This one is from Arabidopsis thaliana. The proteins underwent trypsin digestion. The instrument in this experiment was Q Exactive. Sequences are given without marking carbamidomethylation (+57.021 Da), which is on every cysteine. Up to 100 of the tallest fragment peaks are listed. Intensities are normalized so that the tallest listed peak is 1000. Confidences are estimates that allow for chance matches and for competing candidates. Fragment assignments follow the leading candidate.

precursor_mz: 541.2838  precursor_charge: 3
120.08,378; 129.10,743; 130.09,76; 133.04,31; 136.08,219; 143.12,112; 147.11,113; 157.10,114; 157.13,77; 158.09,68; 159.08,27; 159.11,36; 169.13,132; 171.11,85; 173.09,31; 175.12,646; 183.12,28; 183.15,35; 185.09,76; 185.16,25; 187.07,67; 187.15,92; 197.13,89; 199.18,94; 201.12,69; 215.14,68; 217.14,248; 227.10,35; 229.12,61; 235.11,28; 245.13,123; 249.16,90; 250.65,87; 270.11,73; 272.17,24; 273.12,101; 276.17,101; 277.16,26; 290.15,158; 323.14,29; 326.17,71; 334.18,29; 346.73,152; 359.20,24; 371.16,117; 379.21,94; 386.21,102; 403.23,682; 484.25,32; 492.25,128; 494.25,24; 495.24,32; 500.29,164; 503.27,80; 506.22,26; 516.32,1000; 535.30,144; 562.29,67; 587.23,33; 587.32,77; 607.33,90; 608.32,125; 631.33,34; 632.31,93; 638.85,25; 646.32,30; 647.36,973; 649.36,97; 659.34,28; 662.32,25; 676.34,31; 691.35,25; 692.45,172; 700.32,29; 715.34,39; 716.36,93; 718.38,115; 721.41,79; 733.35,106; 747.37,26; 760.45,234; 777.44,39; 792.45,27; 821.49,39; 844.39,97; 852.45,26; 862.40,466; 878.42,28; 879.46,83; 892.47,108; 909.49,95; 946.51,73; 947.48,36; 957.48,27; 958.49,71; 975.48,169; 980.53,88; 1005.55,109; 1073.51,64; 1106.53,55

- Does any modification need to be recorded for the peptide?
  The answer is no.

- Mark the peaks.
  175.12 -> y1 +R; 290.15 -> y2 +D; 403.23 -> y3 +L; 516.32 -> y4 +I; 647.36 -> y5 +M; 760.45 -> y6 +I; 946.51 -> y8 +GE; 276.17 -> b2 +FK; 492.25 -> b4 +TD; 676.34 -> b6 +PS; 733.35 -> b7 +G; 862.40 -> b8 +E; 975.48 -> b9 +I; 1106.53 -> b10 +M; 158.09 -> y1-NH3; 273.12 -> y2-NH3; 386.21 -> y3-NH3; 844.39 -> b8-H2O; 957.48 -> b9-H2O; 157.10 -> internal PS-CO; 159.08 -> internal GE-CO; 185.09 -> internal PS; 187.07 -> internal GE; 201.12 -> internal LD-CO; 217.14 -> internal IM-CO; 229.12 -> internal LD; 245.13 -> internal IM; 371.16 -> internal PSGE; 484.25 -> internal PSGEI; 120.08 -> F immonium

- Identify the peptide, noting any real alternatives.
  #1 FKTDPSGEIMILDR [0.95]

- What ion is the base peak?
  The identity of the m/z 516.32 peak is y4: the last 4 residues (ILDR), charge 1+.